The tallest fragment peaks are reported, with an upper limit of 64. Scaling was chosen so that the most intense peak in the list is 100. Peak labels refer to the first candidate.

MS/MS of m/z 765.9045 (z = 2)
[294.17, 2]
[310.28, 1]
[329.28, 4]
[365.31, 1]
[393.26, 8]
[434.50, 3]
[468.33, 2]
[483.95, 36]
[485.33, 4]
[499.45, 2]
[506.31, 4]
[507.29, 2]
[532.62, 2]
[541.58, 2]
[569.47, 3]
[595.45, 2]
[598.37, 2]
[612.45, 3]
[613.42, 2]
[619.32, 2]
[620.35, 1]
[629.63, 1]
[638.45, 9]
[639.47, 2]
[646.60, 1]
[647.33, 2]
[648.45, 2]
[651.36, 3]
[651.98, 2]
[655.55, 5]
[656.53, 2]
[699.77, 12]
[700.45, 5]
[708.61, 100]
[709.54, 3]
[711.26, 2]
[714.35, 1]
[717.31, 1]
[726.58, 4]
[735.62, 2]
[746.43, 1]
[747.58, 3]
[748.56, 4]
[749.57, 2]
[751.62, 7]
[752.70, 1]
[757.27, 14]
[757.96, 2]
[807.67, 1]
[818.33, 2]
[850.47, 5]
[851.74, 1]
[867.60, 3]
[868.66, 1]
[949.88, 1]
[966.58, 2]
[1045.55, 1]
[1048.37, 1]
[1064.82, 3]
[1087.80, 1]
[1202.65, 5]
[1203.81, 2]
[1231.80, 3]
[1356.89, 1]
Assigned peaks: y3 +PGR at 329.28, y4 +R at 485.33, y6 +GI at 655.55, y8 +VI at 867.60, y8^2 at 434.50, y9^2 +V at 483.95, y12^2 +GYD at 651.36, y13^2 +N at 708.61, b11 at 1202.65, y4-NH3 at 468.33, y6-NH3 at 638.45, y7-NH3 at 751.62, y8-NH3 at 850.47, y13-H2O^2 at 699.77, prec-H2O^2 at 757.27, y6-NH3 isotope at 639.47, y6 isotope at 656.53, y7-NH3 isotope at 752.70, y8 isotope at 868.66, b11 isotope at 1203.81
Sequences that fit:
#1 DNGYDVVIGIRPGR (80%)
#2 DNGYDVVIGLRPGR (15%)
These differ only by I and L, which have the same mass.
Measured neutral mass: 1529.794 Da

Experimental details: The sample derives from Staphylococcus aureus subsp. aureus str. Newman. Digestion protease: trypsin. MS/MS fragmentation: CID. Low-resolution MS/MS; allow 0.5 m/z on fragment masses.